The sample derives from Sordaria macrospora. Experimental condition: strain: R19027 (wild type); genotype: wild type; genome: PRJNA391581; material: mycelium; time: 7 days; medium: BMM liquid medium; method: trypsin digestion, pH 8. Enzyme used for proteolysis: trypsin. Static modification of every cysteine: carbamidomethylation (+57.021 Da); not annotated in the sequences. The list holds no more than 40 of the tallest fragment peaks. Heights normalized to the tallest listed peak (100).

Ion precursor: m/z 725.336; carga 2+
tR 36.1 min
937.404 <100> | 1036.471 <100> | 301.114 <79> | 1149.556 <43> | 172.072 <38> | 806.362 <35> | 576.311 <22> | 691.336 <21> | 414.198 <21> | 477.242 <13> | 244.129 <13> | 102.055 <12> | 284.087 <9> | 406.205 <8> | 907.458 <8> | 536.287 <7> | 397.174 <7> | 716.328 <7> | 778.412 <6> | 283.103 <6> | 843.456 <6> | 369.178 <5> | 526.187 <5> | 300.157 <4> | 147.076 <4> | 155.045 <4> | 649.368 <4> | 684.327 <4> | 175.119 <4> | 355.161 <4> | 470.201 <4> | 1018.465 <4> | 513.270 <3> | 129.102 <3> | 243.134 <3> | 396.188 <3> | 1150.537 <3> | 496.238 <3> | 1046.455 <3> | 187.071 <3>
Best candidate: NGEIVMDDVAGSSR
Est. probability: 0.99
Could also be: n/a
Modifications: none
Calculated monoisotopic mass: 1448.6566 Da
Intensity explained: 87%
Cleavages seen: 10 of 13
Source protein: Uncharacterized protein (SMACR_02808, A0A8S8ZZA8)
Protein's organism: Sordaria macrospora
Precursor neutral mass: 1448.657 Da
Stretches of unproven order: N1-G2, G11-S13
Marked peaks: 175.12 y1, 406.21 y4, 477.24 y5, 576.31 y6, 691.34 y7, 806.36 y8, 937.40 y9, 1036.47 y10, 1149.56 y11, 172.07 b2, 301.11 b3, 414.20 b4, 513.27 b5, 1018.47 y10-H2O, 155.05 b2-NH3, 283.10 b3-H2O, 284.09 b3-NH3, 396.19 b4-H2O, 397.17 b4-NH3, 496.24 b5-NH3, 716.33 parent-H2O^2+, 187.07 internal GE, 243.13 internal EI, 300.16 internal GEI, 102.06 Imm-E